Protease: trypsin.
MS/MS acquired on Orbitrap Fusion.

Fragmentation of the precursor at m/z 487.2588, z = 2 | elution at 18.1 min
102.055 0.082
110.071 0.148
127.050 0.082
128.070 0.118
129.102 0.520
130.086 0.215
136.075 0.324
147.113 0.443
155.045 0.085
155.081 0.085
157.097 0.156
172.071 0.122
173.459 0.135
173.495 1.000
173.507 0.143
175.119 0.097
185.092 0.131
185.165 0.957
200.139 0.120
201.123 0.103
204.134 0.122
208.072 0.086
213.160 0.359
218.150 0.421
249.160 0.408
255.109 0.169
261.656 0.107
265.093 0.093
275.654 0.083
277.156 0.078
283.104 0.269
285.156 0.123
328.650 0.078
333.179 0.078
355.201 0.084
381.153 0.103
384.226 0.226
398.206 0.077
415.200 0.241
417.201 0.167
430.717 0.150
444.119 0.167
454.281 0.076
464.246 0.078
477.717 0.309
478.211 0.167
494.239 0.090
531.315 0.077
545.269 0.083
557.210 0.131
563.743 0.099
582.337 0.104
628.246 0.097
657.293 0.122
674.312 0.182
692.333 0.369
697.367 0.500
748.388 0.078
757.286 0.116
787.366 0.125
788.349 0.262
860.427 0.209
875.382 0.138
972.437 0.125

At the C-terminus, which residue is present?
K (lysine).

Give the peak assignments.
147.113 (y1 +K), 204.134 (y2 +G), 454.281 (y4 +HL), 582.337 (y5 +Q), 697.367 (y6 +D), 860.427 (y7 +Y), 430.717 (y7++), 277.156 (b2 +LY), 657.293 (b5 +DQH), 129.102 (y1-H2O), 130.086 (y1-NH3), 249.160 (a2), 381.153 (internal-DQH), 494.239 (internal-DQHL), 110.071 (imm H), 136.075 (imm Y)

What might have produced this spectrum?
1) LYDQHLGK - 99%

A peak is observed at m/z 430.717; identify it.
At m/z 430.717: y7++, corresponding to the last 7 residues (YDQHLGK), charge 2+.

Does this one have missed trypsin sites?
No, none.

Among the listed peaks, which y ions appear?
y1, y2, y4, y5, y6 and y7.

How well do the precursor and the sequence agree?
Error +0.2 ppm vs. calculated m/z 487.2587.